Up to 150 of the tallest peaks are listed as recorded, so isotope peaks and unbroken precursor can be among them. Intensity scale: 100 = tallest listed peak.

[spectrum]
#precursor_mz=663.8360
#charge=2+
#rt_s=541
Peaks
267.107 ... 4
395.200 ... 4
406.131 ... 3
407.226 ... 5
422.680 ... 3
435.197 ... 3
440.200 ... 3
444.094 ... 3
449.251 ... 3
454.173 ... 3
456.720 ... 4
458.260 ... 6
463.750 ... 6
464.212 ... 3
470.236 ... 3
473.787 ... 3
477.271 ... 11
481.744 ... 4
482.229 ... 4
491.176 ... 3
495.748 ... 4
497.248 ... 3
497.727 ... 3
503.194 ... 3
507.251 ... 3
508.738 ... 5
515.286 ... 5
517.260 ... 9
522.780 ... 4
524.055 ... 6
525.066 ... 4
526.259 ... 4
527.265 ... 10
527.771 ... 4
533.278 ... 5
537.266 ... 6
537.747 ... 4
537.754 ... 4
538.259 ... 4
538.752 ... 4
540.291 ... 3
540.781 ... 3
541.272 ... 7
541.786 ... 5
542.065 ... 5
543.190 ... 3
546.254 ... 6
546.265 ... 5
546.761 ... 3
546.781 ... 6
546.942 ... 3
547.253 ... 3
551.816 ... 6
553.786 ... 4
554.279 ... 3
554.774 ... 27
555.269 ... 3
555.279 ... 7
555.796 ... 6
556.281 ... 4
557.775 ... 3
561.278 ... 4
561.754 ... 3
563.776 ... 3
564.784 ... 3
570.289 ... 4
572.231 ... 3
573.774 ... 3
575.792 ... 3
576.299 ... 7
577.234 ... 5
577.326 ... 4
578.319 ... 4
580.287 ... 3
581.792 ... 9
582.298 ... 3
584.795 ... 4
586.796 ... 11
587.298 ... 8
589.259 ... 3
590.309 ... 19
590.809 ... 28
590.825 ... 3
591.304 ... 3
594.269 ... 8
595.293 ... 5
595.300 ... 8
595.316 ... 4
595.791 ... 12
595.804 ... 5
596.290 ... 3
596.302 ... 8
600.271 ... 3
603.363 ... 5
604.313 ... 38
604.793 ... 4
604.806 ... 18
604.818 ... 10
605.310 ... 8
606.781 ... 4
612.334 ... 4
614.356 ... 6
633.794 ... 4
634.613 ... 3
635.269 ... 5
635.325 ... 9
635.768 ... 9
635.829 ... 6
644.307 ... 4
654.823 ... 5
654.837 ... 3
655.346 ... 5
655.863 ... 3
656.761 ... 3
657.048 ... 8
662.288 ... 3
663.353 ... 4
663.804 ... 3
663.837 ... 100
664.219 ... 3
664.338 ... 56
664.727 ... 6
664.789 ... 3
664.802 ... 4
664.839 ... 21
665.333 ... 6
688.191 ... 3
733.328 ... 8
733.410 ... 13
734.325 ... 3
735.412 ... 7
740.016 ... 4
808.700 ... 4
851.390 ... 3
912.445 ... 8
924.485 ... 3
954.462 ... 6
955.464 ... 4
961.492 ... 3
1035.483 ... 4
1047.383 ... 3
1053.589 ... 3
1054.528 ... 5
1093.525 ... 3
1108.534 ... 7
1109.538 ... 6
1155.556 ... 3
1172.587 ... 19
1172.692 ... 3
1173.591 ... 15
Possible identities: {"GPPNNNGVTKEVT": 0.99}
PTMs: none
Chemical formula: C55H91N17O21
Calculated mass: 1325.6575 Da
Precursor mass error: -0.1 ppm
Share of listed intensity explained: 43%
Bonds covered: 8 of 12
Ion assignments: y5 at 577.326; y7 at 733.410; y9 at 961.492; y11 at 1172.587; y11^2+ at 586.796; y12^2+ at 635.325; b6 at 594.269; b9 at 851.390; b11 at 1108.534; b11^2+ at 554.774; b12^2+ at 604.313; y4-H2O at 458.260; y11-NH3 at 1155.556; b6-NH3 at 577.234; b8-NH3 at 733.328; b10-NH3^2+ at 481.744; b11-NH3^2+ at 546.254; b12-H2O^2+ at 595.300; b12-NH3^2+ at 595.791; p-H2O^2+ at 654.837; p^2+ at 663.837; b11-NH3^2+ iso1 at 546.761; b11^2+ iso1 at 555.279; y11^2+ iso1 at 587.298; b12-H2O^2+ iso1 at 595.804; b12-NH3^2+ iso1 at 596.290; b12-H2O^2+ iso2 at 596.302; b12^2+ iso1 at 604.818; y12^2+ iso1 at 635.829; p^2+ iso1 at 664.338; b8-NH3 iso1 at 734.325; b11 iso1 at 1109.538; y11 iso1 at 1173.591

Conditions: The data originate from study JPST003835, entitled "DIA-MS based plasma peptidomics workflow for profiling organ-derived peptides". Sample: Mus musculus. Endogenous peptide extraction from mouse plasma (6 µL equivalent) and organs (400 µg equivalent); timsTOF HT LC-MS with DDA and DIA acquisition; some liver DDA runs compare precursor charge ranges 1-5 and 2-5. Experimental condition: material: pancreas; extract: endogenous peptide extract. Digestion protocol: none (no protease). Analysis was carried out on timsTOF HT.